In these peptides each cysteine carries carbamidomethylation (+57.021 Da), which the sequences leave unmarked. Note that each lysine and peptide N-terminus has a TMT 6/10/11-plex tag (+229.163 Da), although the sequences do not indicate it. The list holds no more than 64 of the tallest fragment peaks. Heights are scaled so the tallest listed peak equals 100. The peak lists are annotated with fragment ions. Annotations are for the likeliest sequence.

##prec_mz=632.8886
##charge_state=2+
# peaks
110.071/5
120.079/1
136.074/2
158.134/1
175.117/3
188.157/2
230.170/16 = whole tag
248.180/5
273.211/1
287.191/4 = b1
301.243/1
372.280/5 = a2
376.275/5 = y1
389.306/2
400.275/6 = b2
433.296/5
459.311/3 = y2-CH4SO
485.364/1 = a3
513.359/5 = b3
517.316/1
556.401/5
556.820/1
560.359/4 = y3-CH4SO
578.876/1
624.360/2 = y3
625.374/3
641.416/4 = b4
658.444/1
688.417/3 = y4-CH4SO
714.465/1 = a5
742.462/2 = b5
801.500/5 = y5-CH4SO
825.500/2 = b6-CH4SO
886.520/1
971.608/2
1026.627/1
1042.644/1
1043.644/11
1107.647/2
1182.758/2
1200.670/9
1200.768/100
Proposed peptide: GILQTM(+15.99)K (90%)
Modified residues: oxidation on M6
Chemical formula: C50[13C]8H103N11[15N]2O15S
Theoretical neutral mass: 1263.7626 Da
Precursor error: +0.0 ppm
Explained intensity: 29%
Cleavages seen: 6 of 6
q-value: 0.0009
From protein: NAD(P)-binding domain-containing protein (NEMVEDRAFT_v1g217783, A7SUR8)
Protein positions: 98-104
Residues the ladder does not order: none

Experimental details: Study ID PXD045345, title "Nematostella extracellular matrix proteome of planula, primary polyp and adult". The specimen is from Nematostella vectensis. Sample details: material: decellularized mesoglea (extracellular matrix). The digest was prepared with trypsin. Instrument: Q Exactive.